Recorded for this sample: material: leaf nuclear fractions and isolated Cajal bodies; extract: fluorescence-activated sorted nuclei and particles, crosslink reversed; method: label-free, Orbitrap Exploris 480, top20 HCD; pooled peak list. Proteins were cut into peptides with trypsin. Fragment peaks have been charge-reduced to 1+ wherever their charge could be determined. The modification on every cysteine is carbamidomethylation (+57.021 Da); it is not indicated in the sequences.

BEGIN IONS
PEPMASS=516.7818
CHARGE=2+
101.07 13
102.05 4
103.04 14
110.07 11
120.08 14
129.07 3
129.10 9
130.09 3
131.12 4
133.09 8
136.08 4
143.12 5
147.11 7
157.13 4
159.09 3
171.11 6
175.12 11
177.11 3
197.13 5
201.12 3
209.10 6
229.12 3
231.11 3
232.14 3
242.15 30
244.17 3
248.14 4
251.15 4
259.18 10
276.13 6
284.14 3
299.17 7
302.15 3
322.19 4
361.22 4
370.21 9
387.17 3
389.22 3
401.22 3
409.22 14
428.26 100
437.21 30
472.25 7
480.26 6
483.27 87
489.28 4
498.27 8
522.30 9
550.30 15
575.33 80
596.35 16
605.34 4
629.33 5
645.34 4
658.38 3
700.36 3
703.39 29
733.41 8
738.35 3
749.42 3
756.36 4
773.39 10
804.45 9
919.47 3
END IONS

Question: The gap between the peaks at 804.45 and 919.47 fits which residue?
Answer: Difference 115.02, in line with aspartate (D) (residue mass 115.03).

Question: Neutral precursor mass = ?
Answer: 1031.549 Da, from (m/z − 1.00728) × 2.

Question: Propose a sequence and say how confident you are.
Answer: LDAHIPPGGR (prob. 0.99)

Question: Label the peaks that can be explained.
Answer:
| m/z | ion |
|---|---|
| 110.07 | Imm-H |
| 175.12 | y1+ |
| 201.12 | a2+ |
| 229.12 | b2+ |
| 232.14 | y2+ |
| 322.19 | internal AHI |
| 401.22 | b8++ |
| 409.22 | a4+ |
| 437.21 | b4+ |
| 483.27 | y5+ |
| 522.30 | a5+ |
| 550.30 | b5+ |
| 596.35 | y6+ |
| 733.41 | y7+ |
| 804.45 | y8+ |
| 919.47 | y9+ |

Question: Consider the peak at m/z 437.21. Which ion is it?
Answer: At m/z 437.21 the ion is b4+, which denotes the first 4 residues (LDAH), charge 1+.